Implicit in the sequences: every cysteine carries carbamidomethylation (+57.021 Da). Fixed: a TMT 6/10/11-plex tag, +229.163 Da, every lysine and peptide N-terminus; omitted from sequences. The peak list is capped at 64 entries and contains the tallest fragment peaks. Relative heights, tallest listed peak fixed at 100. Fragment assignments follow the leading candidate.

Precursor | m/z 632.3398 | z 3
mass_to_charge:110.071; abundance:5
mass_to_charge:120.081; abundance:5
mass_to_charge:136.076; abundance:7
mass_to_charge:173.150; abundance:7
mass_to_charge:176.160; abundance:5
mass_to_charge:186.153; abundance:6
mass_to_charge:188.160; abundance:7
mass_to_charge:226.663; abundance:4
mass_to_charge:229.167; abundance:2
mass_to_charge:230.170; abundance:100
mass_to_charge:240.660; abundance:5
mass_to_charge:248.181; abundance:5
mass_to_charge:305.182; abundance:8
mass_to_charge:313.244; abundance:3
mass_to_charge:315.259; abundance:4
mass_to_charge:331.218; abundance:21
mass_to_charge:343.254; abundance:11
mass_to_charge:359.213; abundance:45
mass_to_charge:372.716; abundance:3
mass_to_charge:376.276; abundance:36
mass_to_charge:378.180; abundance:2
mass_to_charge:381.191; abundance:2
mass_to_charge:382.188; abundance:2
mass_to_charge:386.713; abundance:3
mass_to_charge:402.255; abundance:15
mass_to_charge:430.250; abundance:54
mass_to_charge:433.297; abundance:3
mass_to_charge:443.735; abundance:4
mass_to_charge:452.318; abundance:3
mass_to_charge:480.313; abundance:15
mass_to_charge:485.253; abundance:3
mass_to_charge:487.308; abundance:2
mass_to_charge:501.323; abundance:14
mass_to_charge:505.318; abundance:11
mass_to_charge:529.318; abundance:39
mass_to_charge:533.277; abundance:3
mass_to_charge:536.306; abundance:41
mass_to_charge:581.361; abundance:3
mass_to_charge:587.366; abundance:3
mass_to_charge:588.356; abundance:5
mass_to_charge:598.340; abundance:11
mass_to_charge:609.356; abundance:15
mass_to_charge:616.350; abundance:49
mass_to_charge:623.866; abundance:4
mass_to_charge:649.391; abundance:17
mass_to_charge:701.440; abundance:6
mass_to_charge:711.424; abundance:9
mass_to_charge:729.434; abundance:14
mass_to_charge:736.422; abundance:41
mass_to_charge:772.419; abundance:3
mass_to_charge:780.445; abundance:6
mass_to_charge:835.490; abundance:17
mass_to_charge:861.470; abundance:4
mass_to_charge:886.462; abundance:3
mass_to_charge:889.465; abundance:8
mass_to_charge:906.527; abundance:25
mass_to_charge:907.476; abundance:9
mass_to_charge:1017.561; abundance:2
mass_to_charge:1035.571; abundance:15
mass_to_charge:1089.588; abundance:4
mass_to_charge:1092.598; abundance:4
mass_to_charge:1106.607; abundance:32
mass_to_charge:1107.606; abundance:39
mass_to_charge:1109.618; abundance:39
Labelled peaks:
m/z 376.276: y1
m/z 505.318: y2
m/z 780.445: y4
m/z 343.254: b1
m/z 480.313: b2
m/z 240.660: b2++
m/z 609.356: b3
m/z 305.182: b3++
m/z 772.419: b4
m/z 386.713: b4++
m/z 886.462: b5
m/z 443.735: b5++
m/z 487.308: y2-H2O
m/z 616.350: y3-NH3
m/z 485.253: b6-H2O++
m/z 315.259: a1
m/z 452.318: a2
m/z 581.361: a3
m/z 110.071: imm(H)
m/z 120.081: imm(F)
m/z 136.076: imm(Y)
m/z 230.170: intact tag
Putative IDs:
* LHEYNTQFQEK	99%
Theoretical neutral mass: 1893.9991 Da | Intensity explained: 34% | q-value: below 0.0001 | Protein: Phosphatidylinositol 3-kinase regulatory subunit alpha (Pik3r1, P26450) | Precursor neutral mass: 1893.998 Da | Residues the ladder does not order: T6-Q7, F8-Q9
Another precursor seems to contribute: EAVSICK, 2+, precursor 632.87. Ions: b2 430.250, b3 529.318, y2 536.306, y3 649.391, b5 729.434, y4 736.422, y5 835.490, b6 889.465, y6 906.527

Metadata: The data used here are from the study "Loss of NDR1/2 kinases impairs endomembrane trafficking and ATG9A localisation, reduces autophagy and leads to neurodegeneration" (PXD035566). organism=Mus musculus. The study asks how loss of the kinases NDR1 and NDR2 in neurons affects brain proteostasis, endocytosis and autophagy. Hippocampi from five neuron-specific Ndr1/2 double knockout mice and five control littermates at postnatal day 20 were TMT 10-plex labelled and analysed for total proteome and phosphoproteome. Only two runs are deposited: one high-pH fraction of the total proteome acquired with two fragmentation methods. The sample: strain: C57BL/6J background; material: hippocampus; time: postnatal day 20; extract: total proteome (phospho-enrichment flow-through), high-pH reversed-phase fraction; tmt mix: 5 control and 5 Ndr1/2 double knockout hippocampi; fraction: high-pH fraction 4. Proteins were proteolysed with trypsin. Mass spectrometer Orbitrap Eclipse, fragmentation HCD.